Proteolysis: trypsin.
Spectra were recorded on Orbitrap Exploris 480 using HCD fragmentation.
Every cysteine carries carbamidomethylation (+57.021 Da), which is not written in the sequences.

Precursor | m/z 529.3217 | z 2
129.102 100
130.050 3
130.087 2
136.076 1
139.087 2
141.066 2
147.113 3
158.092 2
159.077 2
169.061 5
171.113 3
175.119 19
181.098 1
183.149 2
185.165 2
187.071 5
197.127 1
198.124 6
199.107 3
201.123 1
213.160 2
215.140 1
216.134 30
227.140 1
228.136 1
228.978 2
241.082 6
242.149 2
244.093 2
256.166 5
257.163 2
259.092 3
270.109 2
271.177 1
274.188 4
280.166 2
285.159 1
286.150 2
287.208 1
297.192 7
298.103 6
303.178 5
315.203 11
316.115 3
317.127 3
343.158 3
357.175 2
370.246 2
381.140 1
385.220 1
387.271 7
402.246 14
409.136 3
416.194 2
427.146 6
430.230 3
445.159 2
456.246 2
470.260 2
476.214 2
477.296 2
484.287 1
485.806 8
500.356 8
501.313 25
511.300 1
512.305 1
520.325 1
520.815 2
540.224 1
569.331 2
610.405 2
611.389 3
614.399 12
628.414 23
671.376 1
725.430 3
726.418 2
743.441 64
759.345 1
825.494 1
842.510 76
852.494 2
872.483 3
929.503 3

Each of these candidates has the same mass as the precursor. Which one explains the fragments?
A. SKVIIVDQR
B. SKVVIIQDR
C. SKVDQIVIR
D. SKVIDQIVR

The peptide is SKVDQIVIR (C). Matching the b and y ions to the spectrum gives 7 for A, 6 for B, 11 for C and 9 for D.

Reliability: very high, 99%
Annotated peaks: 158.092 y1-NH3, 175.119 y1, 185.165 int(IV-CO), 198.124 b2-H2O, 199.107 b2-NH3, 213.160 int(IV), 216.134 b2, 242.149 int(QI), 244.093 int(DQ), 271.177 y2-NH3, 287.208 a3, 297.192 b3-H2O, 315.203 b3, 357.175 int(DQI), 370.246 y3-NH3, 387.271 y3, 430.230 b4, 456.246 int(VDQI), 477.296 y8-NH3^2+, 485.806 y8^2+, 500.356 y4, 611.389 y5-NH3, 628.414 y5, 671.376 b6, 725.430 y6-H2O, 726.418 y6-NH3, 743.441 y6, 842.510 y7
Likely also present: EGEEVIVQR/2 at m/z 529.78, with 187.071 b2, 303.178 y2, 316.115 b3, 402.246 y3, 445.159 b4, 614.399 y5, 872.483 y7, 929.503 y8